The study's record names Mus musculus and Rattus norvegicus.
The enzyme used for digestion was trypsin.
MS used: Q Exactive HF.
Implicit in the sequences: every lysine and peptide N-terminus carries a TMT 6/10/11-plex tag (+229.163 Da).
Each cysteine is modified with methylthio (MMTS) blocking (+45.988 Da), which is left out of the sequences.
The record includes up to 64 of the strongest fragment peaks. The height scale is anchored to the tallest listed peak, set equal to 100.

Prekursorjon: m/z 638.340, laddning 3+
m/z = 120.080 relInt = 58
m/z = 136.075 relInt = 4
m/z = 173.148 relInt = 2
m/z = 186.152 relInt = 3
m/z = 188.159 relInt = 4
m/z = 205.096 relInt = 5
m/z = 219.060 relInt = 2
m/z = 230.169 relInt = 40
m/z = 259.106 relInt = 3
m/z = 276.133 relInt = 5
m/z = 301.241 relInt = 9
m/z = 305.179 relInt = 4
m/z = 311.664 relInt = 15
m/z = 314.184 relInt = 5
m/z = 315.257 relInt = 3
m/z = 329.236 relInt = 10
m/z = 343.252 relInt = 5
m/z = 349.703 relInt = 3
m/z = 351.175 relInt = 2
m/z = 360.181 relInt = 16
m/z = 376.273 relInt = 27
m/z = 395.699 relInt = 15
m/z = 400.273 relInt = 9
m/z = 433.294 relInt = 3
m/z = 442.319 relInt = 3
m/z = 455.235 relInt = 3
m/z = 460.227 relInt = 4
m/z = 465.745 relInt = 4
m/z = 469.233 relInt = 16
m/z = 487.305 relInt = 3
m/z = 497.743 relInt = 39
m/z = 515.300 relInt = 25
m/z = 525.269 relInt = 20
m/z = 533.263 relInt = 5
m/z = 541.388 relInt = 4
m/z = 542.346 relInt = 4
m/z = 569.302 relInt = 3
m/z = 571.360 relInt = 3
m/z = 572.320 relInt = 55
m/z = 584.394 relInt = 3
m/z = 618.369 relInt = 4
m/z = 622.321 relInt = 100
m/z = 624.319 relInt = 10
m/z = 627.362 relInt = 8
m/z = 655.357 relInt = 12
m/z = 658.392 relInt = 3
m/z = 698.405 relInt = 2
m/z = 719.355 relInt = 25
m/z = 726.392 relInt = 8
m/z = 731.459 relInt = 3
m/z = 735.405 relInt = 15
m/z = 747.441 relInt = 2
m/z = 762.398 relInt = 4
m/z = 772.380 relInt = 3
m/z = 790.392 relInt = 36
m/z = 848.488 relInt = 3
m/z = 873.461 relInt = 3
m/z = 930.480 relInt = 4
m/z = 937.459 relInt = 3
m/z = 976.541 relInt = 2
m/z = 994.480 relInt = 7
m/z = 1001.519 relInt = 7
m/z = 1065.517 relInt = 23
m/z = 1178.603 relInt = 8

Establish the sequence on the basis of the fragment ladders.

The precursor ion at m/z 638.340 carries charge 3+, so its neutral mass is 1911.998 Da.

Stepping through the y ions from the C-terminus, beginning from water plus a proton (19.018):
y1 376.273: +357.255 = K(+229.16)
y2 525.269: +148.996 = C(+45.99)
y3 622.321: +97.052 = P
y4 735.405: +113.084 = L/I
y5 848.488: +113.083 = L/I
y? 976.541: +128.053 = a gap that fits Q, or A + G (order open)
Step from the last y ion to MH+: 936.46 = an unassigned stretch

b ladder as read from the N-terminus, with a proton (1.007) as the base:
b1 329.236: +328.229 = V with the terminal +229.16
b2 400.273: +71.037 = A
b3 515.300: +115.027 = D
b4 572.320: +57.020 = G
b5 719.355: +147.035 = M(+15.99)
b6 790.392: +71.037 = A
b7 937.459: +147.067 = F
b8 994.480: +57.021 = G
b9 1065.517: +71.037 = A
b10 1178.603: +113.086 = L/I

Sequence matched: VADGM[+15.9949]AFGALLPCK (theoretical mass 1912.003 Da). The masses do not tell L from I, so that choice is not read from the ladders.

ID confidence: secure, 99%
Labelled peaks:
  376.273 y1 +K
  525.269 y2 +C
  622.321 y3 +P
  311.664 y3++
  735.405 y4 +L
  848.488 y5 +L
  976.541 y7 +GA
  329.236 b1 +V
  400.273 b2 +A
  515.300 b3 +D
  572.320 b4 +G
  719.355 b5 +M[+15.9949]
  790.392 b6 +A
  937.459 b7 +F
  994.480 b8 +G
  1065.517 b9 +A
  1178.603 b10 +L
  655.357 b5-CH4SO
  726.392 b6-CH4SO
  772.380 b6-H2O
  873.461 b7-CH4SO
  930.480 b8-CH4SO
  1001.519 b9-CH4SO
  301.241 a1
  487.305 a3
  762.398 a6
  205.096 FG internal
  276.133 AFG internal
  120.080 imm. F
  230.169 intact tag